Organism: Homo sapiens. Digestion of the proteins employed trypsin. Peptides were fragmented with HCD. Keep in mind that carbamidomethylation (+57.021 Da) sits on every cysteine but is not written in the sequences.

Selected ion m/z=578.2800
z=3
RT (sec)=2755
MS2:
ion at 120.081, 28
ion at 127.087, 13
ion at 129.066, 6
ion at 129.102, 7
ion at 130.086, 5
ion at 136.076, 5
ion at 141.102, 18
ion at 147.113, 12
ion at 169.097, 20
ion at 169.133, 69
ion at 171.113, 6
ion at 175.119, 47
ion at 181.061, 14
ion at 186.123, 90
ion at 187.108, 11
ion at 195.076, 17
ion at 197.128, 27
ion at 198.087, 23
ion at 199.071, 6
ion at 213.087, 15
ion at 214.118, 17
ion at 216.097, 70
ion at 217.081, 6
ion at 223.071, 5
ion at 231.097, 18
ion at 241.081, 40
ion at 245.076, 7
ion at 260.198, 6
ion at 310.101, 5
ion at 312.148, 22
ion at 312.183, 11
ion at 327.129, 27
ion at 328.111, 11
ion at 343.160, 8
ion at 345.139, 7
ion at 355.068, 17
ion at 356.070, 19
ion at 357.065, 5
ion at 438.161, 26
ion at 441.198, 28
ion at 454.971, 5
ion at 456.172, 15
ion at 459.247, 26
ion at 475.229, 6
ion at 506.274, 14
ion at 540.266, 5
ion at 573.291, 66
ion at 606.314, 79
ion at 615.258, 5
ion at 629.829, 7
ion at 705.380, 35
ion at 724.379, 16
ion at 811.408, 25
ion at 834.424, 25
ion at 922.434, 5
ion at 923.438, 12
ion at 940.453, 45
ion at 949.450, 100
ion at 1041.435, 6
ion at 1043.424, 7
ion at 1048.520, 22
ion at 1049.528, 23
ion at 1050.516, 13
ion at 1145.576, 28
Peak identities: immonium F = 120.081 | int(PV-CO) = 169.133 | y(1) = 175.119 | int(PV) = 197.128 | int(SQ-H2O) = 198.087 | int(ES-H2O) = 199.071 | int(SQ) = 216.097 | int(ES) = 217.081 | a(2) = 231.097 | b(2)-H2O = 241.081 | int(DE) = 245.076 | int(ESQ-H2O) = 327.129 | b(3)-H2O = 328.111 | int(ESQ) = 345.139 | int(PVDE) = 441.198 | b(4)-H2O = 456.172 | y(3) = 459.247 | y(7)++ = 475.229 | int(PVDEV) = 540.266 | y(9)++ = 573.291 | y(4) = 606.314 | y(10)++ = 629.829 | y(5) = 705.380 | y(6) = 834.424 | y(7) = 949.450 | y(8) = 1048.520 | y(8) M+1 = 1049.528 | y(9) = 1145.576
Peptide candidates:
- EESQIPVDEVFFHR as its M+1 isotope [0.90]
Modified residues: none
Molecular formula: C78H114N20O25
Calculated monoisotopic mass: 1730.8264 Da
Explained intensity: 62%
Bond coverage: 9 of 13
From protein: CCAAT/enhancer-binding protein zeta (CEBPZ, Q03701)
Location: 803-816
Observed mass: 1731.818 Da (M+1 peak)